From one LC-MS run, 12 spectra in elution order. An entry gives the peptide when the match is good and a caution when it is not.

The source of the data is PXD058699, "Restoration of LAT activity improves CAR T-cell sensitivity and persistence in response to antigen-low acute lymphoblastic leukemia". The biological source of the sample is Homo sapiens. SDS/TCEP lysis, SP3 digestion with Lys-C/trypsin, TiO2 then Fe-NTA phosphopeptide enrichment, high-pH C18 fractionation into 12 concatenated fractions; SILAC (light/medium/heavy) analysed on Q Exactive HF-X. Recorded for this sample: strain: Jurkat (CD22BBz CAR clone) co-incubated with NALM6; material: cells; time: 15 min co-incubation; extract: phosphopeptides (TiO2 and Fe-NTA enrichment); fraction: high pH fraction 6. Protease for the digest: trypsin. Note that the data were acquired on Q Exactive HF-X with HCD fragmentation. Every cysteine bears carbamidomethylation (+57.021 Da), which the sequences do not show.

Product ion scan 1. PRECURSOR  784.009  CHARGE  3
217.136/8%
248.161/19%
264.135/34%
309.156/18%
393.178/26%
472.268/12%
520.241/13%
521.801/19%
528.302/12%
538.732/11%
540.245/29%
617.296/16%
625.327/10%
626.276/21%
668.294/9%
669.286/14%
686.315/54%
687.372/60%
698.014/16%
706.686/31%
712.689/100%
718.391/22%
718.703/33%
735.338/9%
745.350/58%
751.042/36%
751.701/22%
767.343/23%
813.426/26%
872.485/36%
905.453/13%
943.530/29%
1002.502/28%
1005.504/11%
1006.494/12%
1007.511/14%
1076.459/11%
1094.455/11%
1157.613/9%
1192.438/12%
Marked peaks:
y2 +TK	248.161
y6	687.372
y8 +GK	872.485
y9 +A	943.530
y9^2	472.268
y10^2 +V	521.801
y11 +D	1157.613
Possible identities:
#1 ES[+79.9663]KEEETS[+79.9663]IDVAGKPNEVTK | 0.55
#2 ES[+79.9663]KEEET[+79.9663]SIDVAGKPNEVTK | 0.20
#3 ESKEEET[+79.9663]S[+79.9663]IDVAGKPNEVTK | 0.15
Protein: Monocarboxylate transporter 1 (SLC16A1, P53985)
Measured neutral mass: 2349.005 Da

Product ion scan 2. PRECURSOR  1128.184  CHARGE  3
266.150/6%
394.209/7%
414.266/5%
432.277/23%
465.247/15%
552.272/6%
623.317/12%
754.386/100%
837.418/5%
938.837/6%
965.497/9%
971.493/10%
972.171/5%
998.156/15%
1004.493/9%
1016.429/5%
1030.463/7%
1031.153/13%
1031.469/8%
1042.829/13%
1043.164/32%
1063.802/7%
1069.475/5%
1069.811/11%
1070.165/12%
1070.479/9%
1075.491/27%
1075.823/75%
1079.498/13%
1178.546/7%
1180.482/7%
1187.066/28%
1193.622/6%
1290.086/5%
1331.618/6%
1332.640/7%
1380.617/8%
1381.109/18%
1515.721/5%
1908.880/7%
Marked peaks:
y6	754.386
y18^2	1016.429
y26^2	1380.617
y32^3	1075.491
b7	552.272
b8 +A	623.317
y7-98	837.418
y26-98^2	1331.618
internal-APP	266.150
internal-PPAGA	394.209
internal-PPAGAA	465.247
y32^3 M+1	1075.823
y26^2 M+1	1381.109
Possible identities:
#1 SAPPAGAAPSTLSAATPGTSEDHSQSAT[+79.9663]PPEQQR | 0.45
#2 SAPPAGAAPSTLSAATPGTSEDHSQS[+79.9663]ATPPEQQR | 0.05
#3 anything else | 0.50
Measured neutral mass: 3381.530 Da

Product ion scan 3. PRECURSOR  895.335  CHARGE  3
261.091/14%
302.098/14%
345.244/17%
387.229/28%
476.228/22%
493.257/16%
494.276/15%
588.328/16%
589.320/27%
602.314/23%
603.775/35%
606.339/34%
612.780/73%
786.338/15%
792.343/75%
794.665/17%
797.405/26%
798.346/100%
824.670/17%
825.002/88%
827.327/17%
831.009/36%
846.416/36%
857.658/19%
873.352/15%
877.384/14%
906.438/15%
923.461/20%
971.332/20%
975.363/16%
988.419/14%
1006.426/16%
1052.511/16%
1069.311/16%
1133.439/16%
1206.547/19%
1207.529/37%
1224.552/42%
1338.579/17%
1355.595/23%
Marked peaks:
y8	1069.311
b4	493.257
b5 +I	606.339
b8 +STE	923.461
b9 +E	1052.511
b11 +GD	1224.552
b11^2	612.780
b12 +M	1355.595
y8-98	971.332
b4-17	476.228
b5-18	588.328
b8-17	906.438
b11-18	1206.547
b11-17	1207.529
b11-18^2	603.775
b12-17	1338.579
internal-ME	261.091
internal-EGD	302.098
Possible identities:
#1 QQHVISTEEGDMMET[+79.9663]NS[+79.9663]TDDEK | 0.40
#2 QQHVISTEEGDMMETNS[+79.9663]T[+79.9663]DDEK | 0.30
#3 QQHVISTEEGDMMET[+79.9663]NST[+79.9663]DDEK | 0.20
Protein: Histone deacetylase complex subunit SAP130 (SAP130, Q9H0E3)
Measured neutral mass: 2682.983 Da

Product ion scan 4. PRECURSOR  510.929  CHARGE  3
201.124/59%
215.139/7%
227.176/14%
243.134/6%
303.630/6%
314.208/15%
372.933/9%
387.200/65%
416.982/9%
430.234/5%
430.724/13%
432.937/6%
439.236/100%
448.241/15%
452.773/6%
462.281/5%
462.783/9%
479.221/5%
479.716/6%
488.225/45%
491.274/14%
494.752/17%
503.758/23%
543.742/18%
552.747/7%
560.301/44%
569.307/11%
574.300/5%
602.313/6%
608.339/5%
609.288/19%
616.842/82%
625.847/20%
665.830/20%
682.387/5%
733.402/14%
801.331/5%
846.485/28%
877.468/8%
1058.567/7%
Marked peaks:
y3 +PDR	387.200
y8^2	488.225
y9^2 +E	552.747
y10^2 +L	609.288
y11^2 +L	665.830
b2 +SL	201.124
b3 +L	314.208
y8-98	877.468
y8-98^2	439.236
y8-18^2	479.221
y8-17^2	479.716
y9-98^2	503.758
y9-18^2	543.742
y10-98^2	560.301
y11-98^2	616.842
internal-LE-28	215.139
internal-LL	227.176
internal-LE	243.134
Possible identities:
#1 SLLLEPPRGT[+79.9663]PDR | 0.90
Calculated mass: 1529.7603 Da
Protein: Kelch-like protein 22 (KLHL22, Q53GT1)
Measured neutral mass: 1529.765 Da
Residues the ladder does not order: S1-L2, P6-T10, P11-R13

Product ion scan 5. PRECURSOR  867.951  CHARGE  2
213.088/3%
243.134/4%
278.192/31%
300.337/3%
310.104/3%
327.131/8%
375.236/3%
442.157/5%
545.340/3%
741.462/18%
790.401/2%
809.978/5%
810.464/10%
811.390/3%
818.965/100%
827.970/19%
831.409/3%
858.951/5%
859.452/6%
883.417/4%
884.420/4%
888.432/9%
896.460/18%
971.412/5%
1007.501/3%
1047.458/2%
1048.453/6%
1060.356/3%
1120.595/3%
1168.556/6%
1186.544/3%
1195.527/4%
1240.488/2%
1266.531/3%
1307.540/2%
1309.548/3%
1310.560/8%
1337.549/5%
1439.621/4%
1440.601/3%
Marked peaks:
y3 +SLR	375.236
y5 +AV	545.340
y7 +PV	741.462
b9-98	896.460
parent-98^2	818.965
parent-18^2	858.951
parent-17^2	859.452
Possible identities:
#1 RQGLAETAS[+79.9663]PVAVSLR | 0.55
#2 anything else | 0.45
Measured neutral mass: 1733.887 Da

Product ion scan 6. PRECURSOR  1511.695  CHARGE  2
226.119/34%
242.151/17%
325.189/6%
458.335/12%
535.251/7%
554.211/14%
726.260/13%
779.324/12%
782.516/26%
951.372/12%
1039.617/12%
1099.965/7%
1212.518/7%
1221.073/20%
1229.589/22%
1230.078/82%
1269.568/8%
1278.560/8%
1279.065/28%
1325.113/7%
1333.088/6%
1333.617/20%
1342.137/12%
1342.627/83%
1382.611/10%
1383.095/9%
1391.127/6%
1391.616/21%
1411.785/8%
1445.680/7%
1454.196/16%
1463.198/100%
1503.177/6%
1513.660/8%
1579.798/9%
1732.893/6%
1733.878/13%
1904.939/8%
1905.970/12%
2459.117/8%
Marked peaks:
y4	458.335
y7 +PQV	782.516
y9 +EQ	1039.617
y12 +KED	1411.785
y22^2	1278.560
y24^2 +PQ	1391.127
b2 +IQ	242.151
y15-98	1732.893
y17-98	1904.939
y22-18^2	1269.568
y24-98^2	1342.137
y24-17^2	1382.611
parent-17^2	1503.177
internal-PQV	325.189
internal-PQPPD	535.251
internal-PPDED	554.211
Possible identities:
#1 IQPQPPDEDGDHS[+79.9663]DKEDEQPQVVVLK | 0.90
Calculated mass: 3021.3605 Da
Protein: Uncharacterized protein KIAA1143 (KIAA1143, Q96AT1)
Measured neutral mass: 3021.375 Da
Residues the ladder does not order: I1-Q2, P3-Q4, P5-D14, K15-D17, E18-Q19, P20-V22, V23-K26

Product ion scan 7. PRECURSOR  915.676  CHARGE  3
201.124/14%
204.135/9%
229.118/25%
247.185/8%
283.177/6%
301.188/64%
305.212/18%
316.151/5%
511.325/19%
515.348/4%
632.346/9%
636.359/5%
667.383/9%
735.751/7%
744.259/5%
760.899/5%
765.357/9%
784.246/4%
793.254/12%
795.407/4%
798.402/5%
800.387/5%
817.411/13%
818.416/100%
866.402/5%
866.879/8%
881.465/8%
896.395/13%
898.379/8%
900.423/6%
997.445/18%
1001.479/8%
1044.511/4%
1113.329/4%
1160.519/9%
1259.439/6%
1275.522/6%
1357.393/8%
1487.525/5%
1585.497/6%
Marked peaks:
y2 +GK	204.135
y3 +P	301.188
y5 +PL	511.325
y7 +SS[+79.9663]	765.357
y8 +M	896.395
y9 +T	997.445
y10 +Y	1160.519
y11 +D	1275.522
b2 +LD	229.118
b3 +S	316.151
b13	1585.497
b13^2	793.254
y3-18	283.177
y7-98	667.383
b13-98	1487.525
b13-98^2	744.259
b13-18^2	784.246
a2	201.124
Possible identities:
#1 LDSSEM[+15.9949]DHS[+79.9663]ENEDYTMSS[+79.9663]PLPGK | 0.35
#2 LDSS[+79.9663]EM[+15.9949]DHSENEDYTMSS[+79.9663]PLPGK | 0.35
#3 LDSSEM[+15.9949]DHS[+79.9663]ENEDYTMS[+79.9663]SPLPGK | 0.05
#4 LDSS[+79.9663]EM[+15.9949]DHSENEDYTMS[+79.9663]SPLPGK | 0.05
#5 anything else | 0.20
Protein: Sister chromatid cohesion protein PDS5 homolog B (PDS5B, Q9NTI5)
Measured neutral mass: 2744.006 Da

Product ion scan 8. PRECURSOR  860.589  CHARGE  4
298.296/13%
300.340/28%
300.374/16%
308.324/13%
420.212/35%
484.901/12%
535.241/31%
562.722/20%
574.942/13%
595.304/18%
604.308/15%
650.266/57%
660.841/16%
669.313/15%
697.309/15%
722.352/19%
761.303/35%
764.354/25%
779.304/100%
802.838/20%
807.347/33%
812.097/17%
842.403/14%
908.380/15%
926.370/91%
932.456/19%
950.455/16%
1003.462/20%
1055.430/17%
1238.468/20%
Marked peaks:
y4	420.212
y5 +D	535.241
y6 +D	650.266
y7 +E	779.304
y8 +F	926.370
y9 +E	1055.430
b6	722.352
b8 +LD	950.455
b10^2 +KE	604.308
b11^2 +L	660.841
y7-18	761.303
y8-18	908.380
y10-98^2	562.722
y11-98	1238.468
b8-18	932.456
b10-18^2	595.304
b17-98^2	1003.462
Possible identities:
#1 ELHENVLDKELEENDS[+79.9663]ENS[+79.9663]EFEDDGSEK | 0.90
Calculated mass: 3438.3185 Da
Protein: 17S U2 SnRNP complex component HTATSF1 (HTATSF1, O43719)
Measured neutral mass: 3438.327 Da
Residues the ladder does not order: E1-V6, L7-D8, K9-E10, E12-S19, G25-K28

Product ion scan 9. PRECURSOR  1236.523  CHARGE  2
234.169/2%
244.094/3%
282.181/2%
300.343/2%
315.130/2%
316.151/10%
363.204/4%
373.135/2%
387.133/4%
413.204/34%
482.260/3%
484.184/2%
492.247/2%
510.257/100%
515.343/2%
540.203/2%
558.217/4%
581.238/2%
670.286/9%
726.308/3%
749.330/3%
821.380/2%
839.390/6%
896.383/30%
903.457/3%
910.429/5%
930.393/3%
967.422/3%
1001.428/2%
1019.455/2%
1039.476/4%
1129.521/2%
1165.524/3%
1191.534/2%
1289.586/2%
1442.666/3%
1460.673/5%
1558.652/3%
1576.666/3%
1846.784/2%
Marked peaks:
y3 +PAE	316.151
y4 +P	413.204
y5 +P	510.257
y6 +C	670.286
y8 +PE	896.383
y9 +A	967.422
y11 +PT	1165.524
b3 +DGA	244.094
b4 +E	373.135
b6 +GQ	558.217
b8 +PA	726.308
b9 +L	839.390
b10 +A	910.429
b11 +E	1039.476
b16	1576.666
y5-18	492.247
b6-18	540.203
b9-18	821.380
b16-18	1558.652
internal-PAL	282.181
internal-EGQ	315.130
internal-PPPA	363.204
internal-PEC	387.133
internal-PALAE	482.260
internal-PECP	484.184
internal-PECPP	581.238
Possible identities:
#1 DGAEGQPALAETS[+79.9663]PTAPECPPPAE | 0.85
#2 DGAEGQPALAET[+79.9663]SPTAPECPPPAE | 0.10
Calculated mass: 2471.0200 Da
Protein: Zinc finger and BTB domain-containing protein 17 (ZBTB17, Q13105)
Measured neutral mass: 2471.031 Da
Residues the ladder does not order: D1-A3, G5-Q6, P7-A8, T12-S13, P14-T15, P17-E18, P22-E24

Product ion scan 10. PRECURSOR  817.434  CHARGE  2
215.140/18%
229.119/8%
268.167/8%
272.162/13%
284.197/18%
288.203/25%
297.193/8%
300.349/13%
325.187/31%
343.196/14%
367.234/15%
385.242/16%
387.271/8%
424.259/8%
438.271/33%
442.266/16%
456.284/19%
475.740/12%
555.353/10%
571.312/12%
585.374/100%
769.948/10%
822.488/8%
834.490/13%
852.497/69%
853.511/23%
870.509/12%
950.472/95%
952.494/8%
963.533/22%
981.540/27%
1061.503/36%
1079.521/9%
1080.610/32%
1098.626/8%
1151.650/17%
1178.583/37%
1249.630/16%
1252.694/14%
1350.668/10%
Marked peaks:
y2 +LR	288.203
y3 +V	387.271
y5 +PT	585.374
y8 +PST[+79.9663]	950.472
y8^2	475.740
y9 +E	1079.521
y10 +V	1178.583
y11 +A	1249.630
y12 +T	1350.668
b3 +GII	284.197
b4 +T	385.242
b5 +A	456.284
b6 +V	555.353
y8-98	852.497
y9-98	981.540
y9-18	1061.503
y10-98	1080.610
y11-98	1151.650
y12-98	1252.694
b4-18	367.234
b5-18	438.271
internal-IT	215.140
internal-VE	229.119
internal-TAV	272.162
Possible identities:
#1 GIITAVEPST[+79.9663]PTVLR | 0.60
#2 GIITAVEPS[+79.9663]TPTVLR | 0.35
Protein: Nuclear receptor corepressor 2 (NCOR2, Q9Y618)
Measured neutral mass: 1632.853 Da

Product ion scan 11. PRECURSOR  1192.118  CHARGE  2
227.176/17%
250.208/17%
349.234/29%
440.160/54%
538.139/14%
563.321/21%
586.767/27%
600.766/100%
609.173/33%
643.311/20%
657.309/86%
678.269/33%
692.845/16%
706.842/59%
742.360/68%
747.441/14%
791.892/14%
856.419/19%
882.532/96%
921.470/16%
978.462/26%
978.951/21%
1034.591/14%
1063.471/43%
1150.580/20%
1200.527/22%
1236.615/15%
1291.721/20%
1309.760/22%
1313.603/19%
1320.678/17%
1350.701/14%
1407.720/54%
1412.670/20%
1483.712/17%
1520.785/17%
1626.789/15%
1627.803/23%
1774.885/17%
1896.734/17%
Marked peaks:
y8	882.532
y10 +TS[+79.9663]	1150.580
y12 +GI	1320.678
y13 +S	1407.720
y14 +I	1520.785
b2 +LI	227.176
Possible identities:
#1 LIASS[+79.9663]PTLISGITS[+79.9663]PPLLDSIK | 0.60
#2 LIAS[+79.9663]SPTLISGITS[+79.9663]PPLLDSIK | 0.15
#3 LIASS[+79.9663]PTLISGIT[+79.9663]SPPLLDSIK | 0.10
#4 anything else | 0.15
Protein: Zinc finger protein 362 (ZNF362, Q5T0B9)
Measured neutral mass: 2382.221 Da

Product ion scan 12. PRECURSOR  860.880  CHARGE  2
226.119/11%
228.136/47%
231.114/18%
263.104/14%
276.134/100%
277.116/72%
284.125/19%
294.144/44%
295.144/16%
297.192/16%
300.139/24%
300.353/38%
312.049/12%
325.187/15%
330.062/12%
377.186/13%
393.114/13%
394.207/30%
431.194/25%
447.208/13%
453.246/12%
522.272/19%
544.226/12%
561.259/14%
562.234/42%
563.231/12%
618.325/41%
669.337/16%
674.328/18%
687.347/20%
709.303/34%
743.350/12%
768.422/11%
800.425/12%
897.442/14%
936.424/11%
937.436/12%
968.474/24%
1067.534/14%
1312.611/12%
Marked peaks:
y2 +QF	294.144
y6	618.325
b2 +FD	263.104
b4 +PA	431.194
b5 +M	562.234
b6 +F	709.303
b8 +NI	936.424
y2-18	276.134
y2-17	277.116
y7-98	687.347
y8-98	800.425
b5-18	544.226
internal-PGA	226.119
internal-GAV	228.136
internal-DPA	284.125
internal-PAM	300.139
internal-PGAV	325.187
internal-PAMF	447.208
internal-PGAVQ	453.246
Possible identities:
#1 FDPAMFNIS[+79.9663]PGAVQF | 0.99
Calculated mass: 1719.7368 Da
Protein: NudC domain-containing protein 3 (NUDCD3, Q8IVD9)
Measured neutral mass: 1719.745 Da
Residues the ladder does not order: F1-D2, P3-A4, N7-I8, P10-V13, Q14-F15